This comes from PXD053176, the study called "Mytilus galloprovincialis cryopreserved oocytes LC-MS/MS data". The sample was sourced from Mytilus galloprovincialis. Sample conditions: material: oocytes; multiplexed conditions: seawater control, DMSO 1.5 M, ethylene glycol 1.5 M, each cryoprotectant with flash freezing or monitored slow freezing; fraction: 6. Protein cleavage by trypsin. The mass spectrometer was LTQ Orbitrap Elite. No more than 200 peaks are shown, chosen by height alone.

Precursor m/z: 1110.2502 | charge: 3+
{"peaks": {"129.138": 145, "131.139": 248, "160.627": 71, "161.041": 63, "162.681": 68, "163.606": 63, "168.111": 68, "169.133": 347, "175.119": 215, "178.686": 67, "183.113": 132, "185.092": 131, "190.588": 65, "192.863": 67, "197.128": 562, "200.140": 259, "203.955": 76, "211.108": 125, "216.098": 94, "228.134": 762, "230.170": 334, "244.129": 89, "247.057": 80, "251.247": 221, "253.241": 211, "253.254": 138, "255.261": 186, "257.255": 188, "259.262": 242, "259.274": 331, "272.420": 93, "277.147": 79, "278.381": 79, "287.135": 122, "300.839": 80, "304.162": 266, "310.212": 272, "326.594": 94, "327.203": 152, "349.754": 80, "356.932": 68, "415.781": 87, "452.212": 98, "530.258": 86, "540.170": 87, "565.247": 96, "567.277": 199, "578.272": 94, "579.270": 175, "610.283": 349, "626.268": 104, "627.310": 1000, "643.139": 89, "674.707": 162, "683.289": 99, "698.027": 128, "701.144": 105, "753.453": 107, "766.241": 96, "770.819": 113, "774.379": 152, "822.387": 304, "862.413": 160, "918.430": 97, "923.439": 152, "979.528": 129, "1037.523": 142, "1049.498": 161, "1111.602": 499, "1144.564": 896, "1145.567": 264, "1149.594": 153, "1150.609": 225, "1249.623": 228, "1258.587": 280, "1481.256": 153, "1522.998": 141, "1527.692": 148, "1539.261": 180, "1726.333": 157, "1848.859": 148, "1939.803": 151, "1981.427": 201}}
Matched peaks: 627.310: y5 | 1144.564: y10 | 228.134: b2 | 610.283: y5-NH3 | 310.212: int IPV | 304.162: y2 | 1145.567: y10 isotope | 200.140: a2 | 131.139: reporter | 175.119: y1 | 579.270: int PVMGGH | 327.203: b3 | 774.379: y6 | 129.138: reporter | 211.108: b2-NH3 | 287.135: y2-NH3 | 244.129: int SGV | 530.258: y4
Proposed sequence: LNVPVMGGHSGVTIIPVISQANPSVSFPPEER (confidence 90%)
PTMs: none
Chemical formula: C148H238N40O45S
Calculated mass: 3327.7285 Da
Error: +0.1 ppm
Explained intensity: 36%
From protein: Malate dehydrogenase (MGAL_10B042068, A0A8B6C2Y2)
Location: 196-227
Observed mass: 3327.729 Da